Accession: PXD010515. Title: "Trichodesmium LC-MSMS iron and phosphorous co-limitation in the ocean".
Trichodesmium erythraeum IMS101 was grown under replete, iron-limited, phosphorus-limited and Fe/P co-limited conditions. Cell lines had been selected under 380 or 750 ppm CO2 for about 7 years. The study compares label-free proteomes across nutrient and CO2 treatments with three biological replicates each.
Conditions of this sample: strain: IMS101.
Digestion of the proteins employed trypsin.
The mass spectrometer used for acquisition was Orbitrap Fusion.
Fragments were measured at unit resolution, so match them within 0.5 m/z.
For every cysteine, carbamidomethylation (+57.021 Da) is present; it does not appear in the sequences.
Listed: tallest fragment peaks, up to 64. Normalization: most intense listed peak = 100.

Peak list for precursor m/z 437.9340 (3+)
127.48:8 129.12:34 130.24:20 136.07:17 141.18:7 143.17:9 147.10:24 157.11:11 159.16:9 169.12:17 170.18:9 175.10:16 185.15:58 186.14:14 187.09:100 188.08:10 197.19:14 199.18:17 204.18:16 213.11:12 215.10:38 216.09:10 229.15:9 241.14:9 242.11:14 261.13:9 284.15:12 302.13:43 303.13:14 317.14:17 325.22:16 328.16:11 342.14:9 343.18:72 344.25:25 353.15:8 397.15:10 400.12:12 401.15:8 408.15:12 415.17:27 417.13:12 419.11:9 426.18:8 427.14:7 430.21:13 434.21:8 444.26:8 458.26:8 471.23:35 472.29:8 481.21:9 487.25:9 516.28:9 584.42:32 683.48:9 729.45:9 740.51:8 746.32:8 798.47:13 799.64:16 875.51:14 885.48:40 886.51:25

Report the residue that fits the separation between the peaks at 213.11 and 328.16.
Peak-to-peak difference 115.05; matches aspartate (D), residue mass 115.03.

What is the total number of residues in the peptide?
The peptide has 12 residues.

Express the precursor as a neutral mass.
With 1.00728 as the proton mass, (m/z − 1.00728) × 3 = 1310.780 Da.

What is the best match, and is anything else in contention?
LVDVSDVIKPVK
Probability: 99%
Not ruled out: none

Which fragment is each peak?
129.12 is y1-H2O, 147.10 is y1, 185.15 is a2, 213.11 is b2, 229.15 is y2-NH3, 325.22 is y3-H2O, 328.16 is b3, 342.14 is y6++, 343.18 is y3, 471.23 is y4, 472.29 is y4 iso1, 584.42 is y5, 683.48 is y6, 798.47 is y7, 885.48 is y8, 886.51 is y8 iso1

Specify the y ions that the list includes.
y1, y3, y4, y5, y6, y7 and y8.

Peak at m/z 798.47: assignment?
The identity of the m/z 798.47 peak is y7: the last 7 residues (DVIKPVK), charge 1+.

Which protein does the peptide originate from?
Extracellular solute-binding protein, family 1 (Tery_4188, Q10X32), residues 118 to 129.

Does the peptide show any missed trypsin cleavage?
Missed cleavages: none.